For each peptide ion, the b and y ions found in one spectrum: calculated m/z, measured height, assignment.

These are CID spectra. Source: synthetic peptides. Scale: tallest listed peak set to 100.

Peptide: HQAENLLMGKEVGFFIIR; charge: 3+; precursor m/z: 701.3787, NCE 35
201.147 1 y3²⁺
266.125 8 b2
288.203 3 y2
290.627 1 b5²⁺
337.162 1 b3
347.169 2 b6²⁺
348.216 1 y5²⁺
376.726 1 y6²⁺
401.287 4 y3
403.711 2 b7²⁺
426.261 1 y7²⁺
466.204 3 b4
469.232 1 b8²⁺
548.355 10 y4
554.829 7 y9²⁺
561.790 1 b10²⁺
580.247 6 b5
583.340 6 y10²⁺
626.311 20 b11²⁺
648.860 12 y11²⁺
675.845 14 b12²⁺
693.331 16 b6
695.424 8 y5
704.356 1 b13²⁺
705.402 1 y12²⁺
752.445 46 y6
761.944 2 y13²⁺
806.416 23 b7
818.966 8 y14²⁺
851.424 36 b15²⁺
851.514 36 y7
883.487 9 y15²⁺
907.967 4 b16²⁺
919.006 100 y16²⁺
937.456 23 b8
964.509 3 b17²⁺
980.556 36 y8
983.035 35 y17²⁺
994.477 10 b9
1108.651 4 y9
1122.572 4 b10
1165.673 12 y10
1251.615 1 b11
1296.713 7 y11
1350.683 1 b12
1409.797 1 y12
1522.881 1 y13
1554.773 1 b14
1636.924 1 y14
1765.967 1 y15

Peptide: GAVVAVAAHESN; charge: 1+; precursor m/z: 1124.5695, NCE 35
327.203 1 b4
398.240 2 b5
486.194 11 y4
497.308 2 b6
557.231 10 y5
568.345 7 b7
628.269 15 y6
639.382 14 b8
727.337 7 y7
776.441 35 b9
798.374 9 y8
897.442 6 y9
905.484 100 b10
992.516 51 b11
996.511 3 y10
1067.548 1 y11

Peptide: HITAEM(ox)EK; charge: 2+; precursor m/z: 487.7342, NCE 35
147.113 2 y1
212.121 1 b4²⁺
251.150 37 b2
276.155 2 y2
312.139 1 y5²⁺
350.160 4 b6²⁺
352.198 2 b3
414.681 10 b7²⁺
419.205 3 y7²⁺
423.191 5 y3
423.235 5 b4
552.233 5 y4
552.278 5 b5
623.271 6 y5
699.313 3 b6
724.318 100 y6
828.356 8 b7
837.402 18 y7

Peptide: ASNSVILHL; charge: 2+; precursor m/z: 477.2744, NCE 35
132.102 1 y1
159.076 5 b2
248.168 1 y4²⁺
269.161 18 y2
273.119 3 b3
341.218 1 y6²⁺
360.151 14 b4
382.245 23 y3
398.240 24 y7²⁺
411.727 23 b8²⁺
459.220 55 b5
495.329 100 y4
572.304 9 b6
594.397 32 y5
681.429 22 y6
685.388 7 b7
795.472 24 y7
822.447 10 b8
882.504 1 y8

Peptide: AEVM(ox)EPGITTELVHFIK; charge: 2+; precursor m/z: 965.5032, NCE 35
300.155 1 b3
407.265 4 y3
447.191 4 b4
544.311 11 y9²⁺
544.324 11 y4
576.233 10 b5
629.364 1 y11²⁺
643.393 5 y5
673.286 2 b6
677.890 11 y12²⁺
730.308 2 b7
742.411 3 y13²⁺
756.477 4 y6
762.374 1 b14²⁺
815.929 18 y14²⁺
835.908 2 b15²⁺
843.392 12 b8
865.463 25 y15²⁺
885.519 5 y7
892.450 8 b16²⁺
929.985 3 y16²⁺
944.439 3 b9
986.567 8 y8
1045.487 1 b10
1087.615 30 y9
1174.530 2 b11
1200.699 4 y10
1257.720 6 y11
1287.614 3 b12
1354.773 100 y12
1386.682 6 b13
1483.816 15 y13
1523.741 5 b14
1630.851 2 y14
1670.809 3 b15
1729.919 1 y15
1783.894 2 b16

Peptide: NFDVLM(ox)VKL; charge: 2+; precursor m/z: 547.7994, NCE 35
260.197 17 y2
262.119 38 b2
359.265 11 y3
377.146 16 b3
417.244 1 y7²⁺
476.214 22 b4
482.252 77 b8²⁺
490.778 14 y8²⁺
506.301 20 y4
589.298 13 b5
619.385 42 y5
718.453 23 y6
736.333 11 b6
833.480 100 y7
835.402 47 b7
963.497 12 b8
980.549 1 y8

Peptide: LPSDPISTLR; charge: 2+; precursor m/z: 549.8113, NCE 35
175.119 1 y1
211.144 5 b2
288.203 1 y2
298.176 2 b3
343.713 9 y6²⁺
389.251 2 y3
401.227 1 y7²⁺
413.203 24 b4
444.743 1 y8²⁺
476.283 7 y4
493.269 100 y9²⁺
510.256 1 b5
589.367 2 y5
623.340 1 b6
686.420 49 y6
710.372 1 b7
801.446 9 y7
811.420 1 b8
888.479 26 y8
924.504 1 b9
985.531 4 y9

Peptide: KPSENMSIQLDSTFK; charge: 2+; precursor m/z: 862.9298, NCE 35
294.181 15 y2
313.187 2 b3
395.229 12 y3
442.230 10 b4
444.218 7 b8²⁺
476.261 5 y8²⁺
482.261 95 y4
508.247 10 b9²⁺
556.273 8 b5
564.790 8 b10²⁺
585.297 8 y10²⁺
597.288 27 y5
622.303 15 b11²⁺
642.319 8 y11²⁺
665.819 14 b12²⁺
687.313 21 b6
706.840 14 y12²⁺
710.372 35 y6
716.343 24 b13²⁺
750.356 30 y13²⁺
774.345 20 b7
789.877 31 b14²⁺
798.882 100 y14²⁺
838.430 71 y7
887.429 36 b8
951.515 21 y8
1015.488 25 b9
1038.547 61 y9
1128.572 25 b10
1169.587 25 y10
1243.599 81 b11
1283.630 35 y11
1330.631 12 b12
1412.673 23 y12
1431.678 25 b13
1499.705 46 y13
1578.747 29 b14
1596.757 32 y14

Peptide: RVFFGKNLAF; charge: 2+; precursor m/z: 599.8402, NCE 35
166.086 1 y1
237.123 4 y2
256.177 10 b2
304.171 3 b5²⁺
325.187 1 y6²⁺
350.207 2 y3
368.219 3 b6²⁺
403.245 45 b3
425.240 13 b7²⁺
464.250 8 y4
472.255 7 y8²⁺
481.782 33 b8²⁺
517.301 100 b9²⁺
521.790 1 y9²⁺
550.314 56 b4
592.345 1 y5
607.335 18 b5
649.367 5 y6
735.430 42 b6
796.435 3 y7
849.473 13 b7
943.504 2 y8
962.557 8 b8
1033.594 10 b9
1042.572 2 y9

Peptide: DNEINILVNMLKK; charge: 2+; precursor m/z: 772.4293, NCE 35
230.077 6 b2
275.208 11 y2
359.120 56 b3
388.292 14 y3
423.267 11 y7²⁺
472.204 16 b4
479.810 5 y8²⁺
519.332 10 y4
536.831 12 y9²⁺
586.247 21 b5
593.373 13 y10²⁺
633.375 47 y5
657.894 21 y11²⁺
699.331 41 b6
699.376 41 b12²⁺
714.916 81 y12²⁺
732.444 85 y6
812.415 22 b7
845.528 95 y7
911.483 15 b8
958.612 38 y8
1072.655 100 y9
1156.567 13 b10
1185.739 27 y10
1269.651 10 b11
1314.781 3 y11
1397.746 4 b12